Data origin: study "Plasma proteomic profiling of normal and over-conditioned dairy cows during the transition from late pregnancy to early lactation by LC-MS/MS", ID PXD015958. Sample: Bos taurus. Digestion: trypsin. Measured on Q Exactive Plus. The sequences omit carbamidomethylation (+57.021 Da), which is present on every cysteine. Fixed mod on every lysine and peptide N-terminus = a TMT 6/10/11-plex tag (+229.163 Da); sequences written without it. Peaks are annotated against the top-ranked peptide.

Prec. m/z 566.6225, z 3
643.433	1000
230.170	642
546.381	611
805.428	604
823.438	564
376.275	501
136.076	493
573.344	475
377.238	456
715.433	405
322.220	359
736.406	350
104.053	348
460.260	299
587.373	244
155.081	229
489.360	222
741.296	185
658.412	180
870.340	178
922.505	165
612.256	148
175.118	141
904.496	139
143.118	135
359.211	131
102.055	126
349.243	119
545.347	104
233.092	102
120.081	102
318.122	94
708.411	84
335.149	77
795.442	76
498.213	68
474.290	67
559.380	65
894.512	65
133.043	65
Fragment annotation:
175.118: y1+
335.149: y2+
498.213: y3+
612.256: y4+
741.296: y5+
870.340: y6+
377.238: b1+
474.290: b2+
587.373: b3+
658.412: b4+
715.433: b5+
318.122: y2-NH3+
349.243: a1+
559.380: a3+
102.055: imm(E)
120.081: imm(F)
133.043: imm(C(cam))
136.076: imm(Y)
230.170: whole tag
Likeliest peptide: FPLAGLEENYCR 99%
Mods: only the fixed ones | Molecular formula: C73[13C]4H117N18[15N]O22S | Calculated mass: 1696.8446 Da | Error: +0.6 ppm | Share of listed intensity explained: 37% | Bond coverage: 11 of 11 | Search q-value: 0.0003 | Protein: Plasminogen (PLG, P06868)
Apparently also in the isolation window: ETLYSVMPGLK (3+, m/z 566.00): y1+ 376.275, b2+ 460.260, y2+ 489.360, y3+ 546.381, b3+ 573.344, y4+ 643.433, b4+ 736.406, b5+ 823.438, b6+ 922.505